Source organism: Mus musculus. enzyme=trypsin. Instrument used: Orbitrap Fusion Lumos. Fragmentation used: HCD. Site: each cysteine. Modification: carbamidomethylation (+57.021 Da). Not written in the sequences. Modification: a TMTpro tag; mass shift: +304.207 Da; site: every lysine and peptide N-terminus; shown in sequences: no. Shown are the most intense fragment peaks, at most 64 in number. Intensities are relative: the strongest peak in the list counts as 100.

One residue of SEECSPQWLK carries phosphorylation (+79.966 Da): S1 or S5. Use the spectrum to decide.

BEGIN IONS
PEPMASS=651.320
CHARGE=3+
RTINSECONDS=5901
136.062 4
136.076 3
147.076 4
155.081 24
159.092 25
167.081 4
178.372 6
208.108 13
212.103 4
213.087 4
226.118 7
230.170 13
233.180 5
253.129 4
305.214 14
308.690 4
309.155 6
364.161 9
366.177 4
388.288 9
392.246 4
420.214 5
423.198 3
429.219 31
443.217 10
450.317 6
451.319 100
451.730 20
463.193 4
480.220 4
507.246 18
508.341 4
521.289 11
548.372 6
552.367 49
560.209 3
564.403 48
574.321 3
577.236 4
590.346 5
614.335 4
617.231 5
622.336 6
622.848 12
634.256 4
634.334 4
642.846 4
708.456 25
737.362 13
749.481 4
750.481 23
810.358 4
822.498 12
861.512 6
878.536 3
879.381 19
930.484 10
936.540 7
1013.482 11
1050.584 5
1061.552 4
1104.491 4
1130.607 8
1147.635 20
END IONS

The site is S5: SEECS(ph)PQWLK. For b1 at 392.246, b2 at 521.289 and b4 at 810.358, S5 gives a match and placement on S1 gives none.

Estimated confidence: 0.99
Assignments: 451.32 y1 | 564.40 y2 | 159.09 W immonium | 750.48 y3 | 879.38 b5-H3PO4 | 305.21 tag ion | 521.29 b2 | 861.51 y4-NH3 | 622.34 a3 | 392.25 b1 | 1104.49 b7-H3PO4 | 810.36 b4 | 878.54 y4